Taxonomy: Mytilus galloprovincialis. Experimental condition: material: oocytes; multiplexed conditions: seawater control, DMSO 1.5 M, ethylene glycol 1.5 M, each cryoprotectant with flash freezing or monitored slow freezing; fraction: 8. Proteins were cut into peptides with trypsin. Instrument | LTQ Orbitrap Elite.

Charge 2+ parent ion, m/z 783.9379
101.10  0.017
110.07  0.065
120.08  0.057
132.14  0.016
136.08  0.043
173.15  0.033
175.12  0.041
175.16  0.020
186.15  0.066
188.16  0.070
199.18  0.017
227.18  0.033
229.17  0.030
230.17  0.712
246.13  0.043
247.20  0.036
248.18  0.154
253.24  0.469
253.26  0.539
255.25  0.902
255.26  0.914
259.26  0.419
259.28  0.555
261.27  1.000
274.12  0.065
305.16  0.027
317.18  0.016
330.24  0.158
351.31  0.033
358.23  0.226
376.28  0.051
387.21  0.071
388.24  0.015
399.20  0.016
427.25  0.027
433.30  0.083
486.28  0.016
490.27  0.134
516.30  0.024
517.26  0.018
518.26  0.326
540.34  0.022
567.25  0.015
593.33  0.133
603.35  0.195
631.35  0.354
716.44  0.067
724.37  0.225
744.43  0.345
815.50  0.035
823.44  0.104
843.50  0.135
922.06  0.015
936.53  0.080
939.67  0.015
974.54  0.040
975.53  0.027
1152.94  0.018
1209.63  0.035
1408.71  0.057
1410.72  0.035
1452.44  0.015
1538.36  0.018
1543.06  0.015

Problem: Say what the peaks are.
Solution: {"y1 +K(+229.16)": 376.28, "y2 +G": 433.30, "y3 +C(+57.02)": 593.33, "y4 +M": 724.37, "y5 +V": 823.44, "y6 +L": 936.53, "b1 +(+229.16)-Q": 358.23, "b2 +C(+57.02)": 518.26, "b3 +L": 631.35, "b4 +L": 744.43, "b5 +V": 843.50, "b6 +M": 974.54, "a1": 330.24, "a2": 490.27, "a3": 603.35, "a4": 716.44, "int C(+57.02)LL": 387.21, "int C(+57.02)LLV": 486.28, "cleaved tag": 230.17}

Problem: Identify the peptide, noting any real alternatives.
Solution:
1. (+229.16)-QC(+57.02)LLVMC(+57.02)GK(+229.16)	99%

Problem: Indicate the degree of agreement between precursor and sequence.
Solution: The theoretical value, m/z 783.9322, yields a relative error of +7.3 ppm.

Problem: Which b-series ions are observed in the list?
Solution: b1, b2, b3, b4, b5 and b6.

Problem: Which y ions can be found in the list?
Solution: y1, y2, y3, y4, y5 and y6.